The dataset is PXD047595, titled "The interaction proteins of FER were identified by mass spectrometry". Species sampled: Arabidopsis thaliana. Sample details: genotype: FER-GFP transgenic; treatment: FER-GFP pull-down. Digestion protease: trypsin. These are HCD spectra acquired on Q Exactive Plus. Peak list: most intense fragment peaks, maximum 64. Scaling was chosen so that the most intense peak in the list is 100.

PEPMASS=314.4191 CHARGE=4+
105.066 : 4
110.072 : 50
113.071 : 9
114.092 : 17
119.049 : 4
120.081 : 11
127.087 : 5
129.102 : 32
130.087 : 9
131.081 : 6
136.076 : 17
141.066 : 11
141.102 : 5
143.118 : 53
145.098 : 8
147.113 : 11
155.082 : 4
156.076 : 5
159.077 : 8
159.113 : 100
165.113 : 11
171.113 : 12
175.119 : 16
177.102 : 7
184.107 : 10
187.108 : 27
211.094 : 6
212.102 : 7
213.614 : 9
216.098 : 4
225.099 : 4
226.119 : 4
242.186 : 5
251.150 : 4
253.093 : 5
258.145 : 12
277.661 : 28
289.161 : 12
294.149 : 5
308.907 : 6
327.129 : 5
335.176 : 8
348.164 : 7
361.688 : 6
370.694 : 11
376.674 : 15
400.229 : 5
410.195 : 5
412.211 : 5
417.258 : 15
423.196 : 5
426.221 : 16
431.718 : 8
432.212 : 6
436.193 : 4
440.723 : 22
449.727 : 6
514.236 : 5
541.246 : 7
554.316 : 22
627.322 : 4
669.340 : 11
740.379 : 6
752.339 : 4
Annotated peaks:
147.113: y1 +K
417.258: y3 +NR
554.316: y4 +H
277.661: y4^2
669.340: y5 +D
335.176: y5^2
740.379: y6 +A
370.694: y6^2
449.727: y8^2 +GT
187.108: b2 +SV
258.145: b3 +A
129.102: y1-H2O
130.087: y1-NH3
400.229: y3-NH3
361.688: y6-H2O^2
412.211: y7-H2O^2
440.723: y8-H2O^2
159.113: a2
131.081: GT-CO internal
141.066: GT-H2O internal
143.118: VA-CO internal
159.077: GT internal
171.113: VA internal
225.099: DH-CO internal
253.093: DH internal
110.072: H immonium
Best hit: SVAVGTADHNRK 99%
Modified residues: none
Monoisotopic mass: 1253.6476 Da
Mass error: -0.3 ppm
Intensity explained: 63%
Backbone bonds with an ion: 8 of 11
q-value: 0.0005
Measured neutral mass: 1253.647 Da
Termini: one end was not made by the enzyme
Stretches of unproven order: S1-V2, G5-T6, N10-R11